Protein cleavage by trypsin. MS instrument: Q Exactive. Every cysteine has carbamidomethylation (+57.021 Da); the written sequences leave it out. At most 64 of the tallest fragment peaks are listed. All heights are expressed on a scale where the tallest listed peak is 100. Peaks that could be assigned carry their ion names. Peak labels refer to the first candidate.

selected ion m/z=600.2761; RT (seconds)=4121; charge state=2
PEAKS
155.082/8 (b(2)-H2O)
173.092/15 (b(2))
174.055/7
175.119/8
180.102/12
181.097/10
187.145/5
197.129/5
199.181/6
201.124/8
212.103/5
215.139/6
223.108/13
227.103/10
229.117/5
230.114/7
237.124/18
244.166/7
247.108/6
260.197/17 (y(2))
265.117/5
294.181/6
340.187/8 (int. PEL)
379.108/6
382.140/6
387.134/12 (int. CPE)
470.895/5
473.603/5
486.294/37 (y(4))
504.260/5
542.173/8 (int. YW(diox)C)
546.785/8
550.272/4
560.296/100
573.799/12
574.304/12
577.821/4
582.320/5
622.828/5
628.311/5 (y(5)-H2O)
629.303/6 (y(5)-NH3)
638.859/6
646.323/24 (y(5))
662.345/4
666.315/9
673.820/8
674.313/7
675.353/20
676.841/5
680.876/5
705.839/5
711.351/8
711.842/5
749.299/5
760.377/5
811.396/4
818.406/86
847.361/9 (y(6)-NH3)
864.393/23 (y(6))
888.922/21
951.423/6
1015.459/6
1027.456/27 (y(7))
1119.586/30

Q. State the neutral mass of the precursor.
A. First m/z − 1.00728, then × 2: 1198.538 Da.

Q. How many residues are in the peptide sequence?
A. Peptide length = 9 residues.

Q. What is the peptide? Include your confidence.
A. ATYW(diox)CPELK 90%

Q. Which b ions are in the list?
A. b2.

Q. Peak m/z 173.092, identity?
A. The ion at m/z 173.092 is b(2), corresponding to the first 2 residues (AT), charge 1+.

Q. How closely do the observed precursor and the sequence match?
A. Taking 600.2737 as the calculated m/z, the error equals +4.0 ppm.

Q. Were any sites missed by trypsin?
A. No missed sites.